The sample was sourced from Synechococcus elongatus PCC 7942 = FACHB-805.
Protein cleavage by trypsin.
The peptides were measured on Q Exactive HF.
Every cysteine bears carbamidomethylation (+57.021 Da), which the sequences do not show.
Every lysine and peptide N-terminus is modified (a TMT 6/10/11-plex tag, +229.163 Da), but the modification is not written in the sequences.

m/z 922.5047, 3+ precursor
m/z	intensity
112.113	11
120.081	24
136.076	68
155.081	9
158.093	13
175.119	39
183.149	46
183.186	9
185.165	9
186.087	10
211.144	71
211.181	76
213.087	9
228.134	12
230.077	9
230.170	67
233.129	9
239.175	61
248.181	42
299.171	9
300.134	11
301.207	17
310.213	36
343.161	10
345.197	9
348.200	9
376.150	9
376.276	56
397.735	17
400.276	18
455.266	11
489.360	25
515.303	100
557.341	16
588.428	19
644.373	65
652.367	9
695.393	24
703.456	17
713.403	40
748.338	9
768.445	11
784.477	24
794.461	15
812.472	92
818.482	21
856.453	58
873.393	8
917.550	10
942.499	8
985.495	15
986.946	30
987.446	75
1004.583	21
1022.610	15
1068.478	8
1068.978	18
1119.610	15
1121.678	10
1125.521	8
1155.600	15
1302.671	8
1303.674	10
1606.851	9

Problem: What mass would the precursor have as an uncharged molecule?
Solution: 2764.492 Da, calculated as (m/z − 1.00728) × 3.

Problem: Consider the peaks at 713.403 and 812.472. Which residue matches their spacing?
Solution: The gap is 99.069, which matches valine (V), residue mass 99.068.

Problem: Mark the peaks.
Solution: 120.081 = imm. F | 158.093 = y1-NH3 | 175.119 = y1 | 230.170 = cleaved tag | 301.207 = b1 | 310.213 = int. VPL | 343.161 = int. IND | 400.276 = b2 | 515.303 = b3 | 557.341 = y5 | 644.373 = y6 | 652.367 = int. PLVIND | 695.393 = b5-H2O | 713.403 = b5 | 784.477 = a6 | 794.461 = b6-H2O | 812.472 = b6 | 856.453 = y8 | 985.495 = y9 | 1022.610 = b8 | 1121.678 = b9 | 1155.600 = y11 | 1302.671 = y12 | 1303.674 = y12 isotope

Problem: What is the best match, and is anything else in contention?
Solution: AVDPTVPLVINDFGLEPDSPLATR
ID confidence: very strong

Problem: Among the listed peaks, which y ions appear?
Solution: y1, y5, y6, y8, y9, y11 and y12.

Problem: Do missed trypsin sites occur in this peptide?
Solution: It has none.

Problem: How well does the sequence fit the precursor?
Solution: The mass error is +2.6 ppm, as the calculated m/z is 922.5023.